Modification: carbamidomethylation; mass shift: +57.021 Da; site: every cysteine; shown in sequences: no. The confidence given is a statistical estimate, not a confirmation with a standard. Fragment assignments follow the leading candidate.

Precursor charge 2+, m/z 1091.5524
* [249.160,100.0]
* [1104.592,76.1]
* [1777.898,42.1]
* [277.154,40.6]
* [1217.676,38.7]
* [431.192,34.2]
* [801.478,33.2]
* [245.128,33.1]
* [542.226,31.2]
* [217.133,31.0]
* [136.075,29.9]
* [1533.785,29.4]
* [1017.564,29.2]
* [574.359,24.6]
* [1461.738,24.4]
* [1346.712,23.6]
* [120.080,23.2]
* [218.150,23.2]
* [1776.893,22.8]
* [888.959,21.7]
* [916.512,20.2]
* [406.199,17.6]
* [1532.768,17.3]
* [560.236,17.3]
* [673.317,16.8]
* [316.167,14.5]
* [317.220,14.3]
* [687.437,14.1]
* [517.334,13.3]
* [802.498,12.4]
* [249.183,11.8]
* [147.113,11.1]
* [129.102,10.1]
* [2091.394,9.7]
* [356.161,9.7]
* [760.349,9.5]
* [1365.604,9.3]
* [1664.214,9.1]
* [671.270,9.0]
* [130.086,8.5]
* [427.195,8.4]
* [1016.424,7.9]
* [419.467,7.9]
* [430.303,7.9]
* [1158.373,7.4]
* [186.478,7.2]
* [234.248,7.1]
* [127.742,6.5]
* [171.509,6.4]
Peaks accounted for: 147.11: y(1); 218.15: y(2); 317.22: y(3); 430.30: y(4); 517.33: y(5); 574.36: y(6); 687.44: y(7); 801.48: y(8); 916.51: y(9); 1017.56: y(10); 1104.59: y(11); 1217.68: y(12); 1346.71: y(13); 1461.74: y(14); 1532.77: y(15); 1776.89: y(17); 888.96: y(17)^2; 277.15: b(2); 406.20: b(3); 129.10: y(1)-H2O; 130.09: y(1)-NH3; 249.16: a(2); 217.13: internal-PF-CO; 245.13: internal-PF; 316.17: internal-PFA; 431.19: internal-PFAD; 560.24: internal-PFADE; 673.32: internal-PFADEL; 120.08: F immonium; 136.08: Y immonium; 1533.79: y(15)+i; 1777.90: y(17)+i
Proposed sequence: YIEPFADELSTDNLGSLVAK - very high, 99%
Modifications: none; Formula: C98H152N22O34; Calculated mass: 2181.0841 Da; Error: +2.8 ppm; Neutral mass: 2181.090 Da; Stretches of unproven order: Y1-I2, P4-F5

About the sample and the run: The protein sample was treated with trypsin for digestion. Run on Q Exactive HF, fragmented with HCD.